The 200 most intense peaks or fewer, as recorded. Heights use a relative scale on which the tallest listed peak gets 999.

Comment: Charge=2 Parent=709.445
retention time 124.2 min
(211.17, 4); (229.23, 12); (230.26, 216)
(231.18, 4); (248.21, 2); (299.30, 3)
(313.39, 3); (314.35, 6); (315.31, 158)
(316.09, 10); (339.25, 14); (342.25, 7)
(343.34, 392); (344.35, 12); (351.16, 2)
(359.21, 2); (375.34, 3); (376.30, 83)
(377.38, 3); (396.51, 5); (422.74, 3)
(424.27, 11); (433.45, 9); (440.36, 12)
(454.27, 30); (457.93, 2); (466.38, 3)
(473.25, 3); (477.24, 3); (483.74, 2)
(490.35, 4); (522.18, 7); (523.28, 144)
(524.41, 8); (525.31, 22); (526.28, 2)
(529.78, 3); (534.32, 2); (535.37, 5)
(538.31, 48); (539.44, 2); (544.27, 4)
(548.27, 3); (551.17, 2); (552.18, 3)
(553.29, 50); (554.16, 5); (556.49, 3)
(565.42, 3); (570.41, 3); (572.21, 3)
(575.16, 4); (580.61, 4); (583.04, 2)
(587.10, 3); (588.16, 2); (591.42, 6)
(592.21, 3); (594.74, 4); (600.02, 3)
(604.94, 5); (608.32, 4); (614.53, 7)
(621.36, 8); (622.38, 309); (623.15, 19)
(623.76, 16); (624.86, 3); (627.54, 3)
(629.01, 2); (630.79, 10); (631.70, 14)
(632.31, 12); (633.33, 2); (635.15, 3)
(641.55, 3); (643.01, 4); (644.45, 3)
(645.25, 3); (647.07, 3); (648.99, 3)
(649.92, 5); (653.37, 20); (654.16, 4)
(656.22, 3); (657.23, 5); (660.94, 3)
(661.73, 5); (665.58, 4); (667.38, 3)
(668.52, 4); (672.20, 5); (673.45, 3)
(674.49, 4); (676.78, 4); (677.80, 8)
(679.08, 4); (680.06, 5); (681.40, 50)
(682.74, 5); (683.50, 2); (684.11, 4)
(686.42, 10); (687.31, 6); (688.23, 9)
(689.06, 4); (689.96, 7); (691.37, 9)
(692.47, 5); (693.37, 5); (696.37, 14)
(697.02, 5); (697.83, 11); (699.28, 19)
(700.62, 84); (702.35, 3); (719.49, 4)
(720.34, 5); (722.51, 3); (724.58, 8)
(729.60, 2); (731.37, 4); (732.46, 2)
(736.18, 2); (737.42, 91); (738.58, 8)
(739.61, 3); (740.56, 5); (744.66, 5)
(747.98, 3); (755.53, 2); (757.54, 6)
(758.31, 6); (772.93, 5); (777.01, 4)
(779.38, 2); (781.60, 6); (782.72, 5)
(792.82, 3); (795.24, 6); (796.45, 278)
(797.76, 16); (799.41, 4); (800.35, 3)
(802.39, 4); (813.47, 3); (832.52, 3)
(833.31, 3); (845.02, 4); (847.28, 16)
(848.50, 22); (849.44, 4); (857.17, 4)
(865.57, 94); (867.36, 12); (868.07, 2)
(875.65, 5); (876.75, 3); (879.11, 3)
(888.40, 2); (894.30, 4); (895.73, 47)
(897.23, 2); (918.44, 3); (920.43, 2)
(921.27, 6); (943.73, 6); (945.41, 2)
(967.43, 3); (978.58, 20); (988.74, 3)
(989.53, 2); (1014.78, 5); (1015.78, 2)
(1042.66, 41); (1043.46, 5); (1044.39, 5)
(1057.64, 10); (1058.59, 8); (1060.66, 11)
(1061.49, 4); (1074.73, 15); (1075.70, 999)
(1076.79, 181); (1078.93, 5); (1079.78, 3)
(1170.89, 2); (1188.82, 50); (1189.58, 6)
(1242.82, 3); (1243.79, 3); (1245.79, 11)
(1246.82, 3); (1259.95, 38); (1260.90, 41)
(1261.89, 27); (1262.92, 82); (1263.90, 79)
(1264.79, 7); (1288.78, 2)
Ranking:
1) [TMT6plex]-LPIQDVFK[TMT6plex] (0.99)
Peak assignments:
m/z 376.30: y1 +K[TMT6plex]
m/z 523.28: y2 +F
m/z 622.38: y3 +V
m/z 737.42: y4 +D
m/z 865.57: y5 +Q
m/z 1075.70: y7 +PI
m/z 538.31: y7++
m/z 343.34: b1 +[TMT6plex]-L
m/z 553.29: b3 +PI
m/z 681.40: b4 +Q
m/z 796.45: b5 +D
m/z 895.73: b6 +V
m/z 1042.66: b7 +F
m/z 848.50: y5-NH3
m/z 315.31: a1
m/z 525.31: a3
m/z 700.62: p-H2O++
m/z 377.38: y1 M+1
m/z 524.41: y2 M+1
m/z 554.16: b3 M+1
m/z 738.58: y4 M+1
m/z 849.44: y5-NH3 M+1
m/z 1043.46: b7 M+1
m/z 1076.79: y7 M+1

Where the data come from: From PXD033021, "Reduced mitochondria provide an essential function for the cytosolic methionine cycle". This one is from Paratrimastix pyriformis. Sample conditions: material: cells; tmt channels: differential centrifugation subcellular fractions (LOPIT). The protein sample was treated with trypsin for digestion. Measured on Orbitrap Fusion (CID). Fragment masses are of low resolution, good to about 0.5 m/z.